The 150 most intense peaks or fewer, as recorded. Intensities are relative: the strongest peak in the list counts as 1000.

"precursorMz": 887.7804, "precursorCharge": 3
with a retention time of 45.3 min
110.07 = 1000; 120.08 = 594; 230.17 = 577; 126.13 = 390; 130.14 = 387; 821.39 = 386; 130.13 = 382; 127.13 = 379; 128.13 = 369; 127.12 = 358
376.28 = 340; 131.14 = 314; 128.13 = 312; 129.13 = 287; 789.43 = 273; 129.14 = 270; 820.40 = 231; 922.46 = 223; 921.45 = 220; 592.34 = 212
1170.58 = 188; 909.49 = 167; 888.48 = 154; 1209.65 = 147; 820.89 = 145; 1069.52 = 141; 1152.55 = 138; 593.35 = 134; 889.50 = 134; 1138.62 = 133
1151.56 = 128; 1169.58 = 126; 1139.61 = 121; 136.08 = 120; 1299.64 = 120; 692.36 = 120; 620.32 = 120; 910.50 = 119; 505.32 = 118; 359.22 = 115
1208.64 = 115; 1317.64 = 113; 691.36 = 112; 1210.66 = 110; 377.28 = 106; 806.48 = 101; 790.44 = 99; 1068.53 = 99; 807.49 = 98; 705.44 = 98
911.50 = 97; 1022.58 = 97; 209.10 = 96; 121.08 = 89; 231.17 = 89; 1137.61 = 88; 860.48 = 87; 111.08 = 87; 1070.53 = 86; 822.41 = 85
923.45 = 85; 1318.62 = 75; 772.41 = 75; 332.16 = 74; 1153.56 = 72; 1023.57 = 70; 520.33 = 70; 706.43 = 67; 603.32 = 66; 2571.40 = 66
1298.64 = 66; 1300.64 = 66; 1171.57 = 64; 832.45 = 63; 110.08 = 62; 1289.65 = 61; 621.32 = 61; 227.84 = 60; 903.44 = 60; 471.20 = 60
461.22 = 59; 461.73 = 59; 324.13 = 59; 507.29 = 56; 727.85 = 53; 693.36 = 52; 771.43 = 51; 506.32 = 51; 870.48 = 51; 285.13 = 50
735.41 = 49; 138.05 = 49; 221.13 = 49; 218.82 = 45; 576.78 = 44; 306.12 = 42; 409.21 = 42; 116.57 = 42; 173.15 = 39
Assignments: 110.07 is immonium H; 120.08 is immonium F; 230.17 is cleaved tag; 126.13 is tag reporter; 130.14 is tag reporter; 130.13 is tag reporter; 127.13 is tag reporter; 128.13 is tag reporter; 127.12 is tag reporter; 376.28 is y1; 131.14 is tag reporter; 128.13 is tag reporter; 129.13 is tag reporter; 129.14 is tag reporter; 820.40 is b5; 922.46 is b6 13C; 921.45 is b6; 592.34 is y3; 909.49 is y6; 1209.65 is y9 13C; 1069.52 is y17-H2O++; 1152.55 is b8-NH3; 1151.56 is b8-H2O; 1169.58 is b8; 620.32 is b3; 910.50 is y6 13C; 505.32 is y2; 359.22 is b1; 1208.64 is y9; 691.36 is b4; 1210.66 is y9 13C2; 377.28 is y1 13C; 806.48 is y5; 1068.53 is b7; 705.44 is y4; 911.50 is y6 13C2; 1022.58 is y7; 209.10 is HA internal; 121.08 is immonium F 13C; 231.17 is cleaved tag 13C; 1137.61 is y8; 111.08 is immonium H 13C; 1153.56 is b8-NH3 13C; 1298.64 is b9-H2O; 903.44 is b6-H2O; 471.20 is FHAD internal; 324.13 is HAD internal; 506.32 is y2 13C; 285.13 is FH internal
Proposed sequence: [+229.1629]-EFNAETFTFHADICTLSEK[+229.1629] (0.99)
Modified residues: a TMT 6/10/11-plex tag on the N-terminus and a TMT 6/10/11-plex tag on K19 | Calculated mass: 2660.3198 Da | Mass error: -0.2 ppm | Intensity explained: 69% | Bond coverage: 16 of 18 | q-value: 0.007 | Protein: Albumin (ALB, P02768) | Residues: 525-543 | Protein's organism: Homo sapiens | Precursor neutral mass: 2660.319 Da | Order not shown by the fragments: F2-N3, F9-H10

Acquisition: Taxonomy: Homo sapiens. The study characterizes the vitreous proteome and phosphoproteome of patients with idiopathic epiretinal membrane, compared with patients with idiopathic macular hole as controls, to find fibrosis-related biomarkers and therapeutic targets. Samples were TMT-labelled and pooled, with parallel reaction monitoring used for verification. Recorded for this sample: material: vitreous humor. Cleavage enzyme: trypsin. MS/MS on Orbitrap Exploris 480, fragmentation by HCD.